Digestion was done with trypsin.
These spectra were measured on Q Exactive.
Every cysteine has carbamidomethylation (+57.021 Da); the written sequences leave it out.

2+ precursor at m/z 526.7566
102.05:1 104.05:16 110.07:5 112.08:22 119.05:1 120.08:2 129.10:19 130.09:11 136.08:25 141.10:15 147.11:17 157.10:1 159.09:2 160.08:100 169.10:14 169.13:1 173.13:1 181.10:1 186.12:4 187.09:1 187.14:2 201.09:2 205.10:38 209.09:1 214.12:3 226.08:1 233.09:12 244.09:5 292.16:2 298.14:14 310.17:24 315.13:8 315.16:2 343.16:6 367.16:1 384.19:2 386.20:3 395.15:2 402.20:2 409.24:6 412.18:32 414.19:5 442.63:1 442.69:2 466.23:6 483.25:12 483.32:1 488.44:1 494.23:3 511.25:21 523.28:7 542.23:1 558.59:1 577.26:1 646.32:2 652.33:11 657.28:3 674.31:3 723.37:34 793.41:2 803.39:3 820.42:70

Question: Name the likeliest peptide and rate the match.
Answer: MTPAENVYK
Confidence: 0.99
Runners-up: none close

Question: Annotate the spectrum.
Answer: 102.05 immonium E, 104.05 immonium M, 129.10 y1-H2O, 130.09 y1-NH3, 136.08 immonium Y, 141.10 int(PA-CO), 147.11 y1, 169.10 int(PA), 186.12 int(NV-CO), 201.09 int(AE), 205.10 a2, 214.12 int(NV), 226.08 int(EN-H2O), 233.09 b2, 244.09 int(EN), 292.16 y2-H2O, 298.14 int(PAE), 310.17 y2, 315.13 int(AEN), 343.16 int(ENV), 402.20 y7-NH3++, 409.24 y3, 412.18 int(PAEN), 414.19 int(AENV), 511.25 int(PAENV), 523.28 y4, 652.33 y5, 723.37 y6, 803.39 y7-NH3, 820.42 y7

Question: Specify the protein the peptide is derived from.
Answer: YbaK/aminoacyl-tRNA synthetase-associated domain-containing protein (HMPREF9195_00580, A0AA87NSD4, Treponema medium), residues 1 to 9.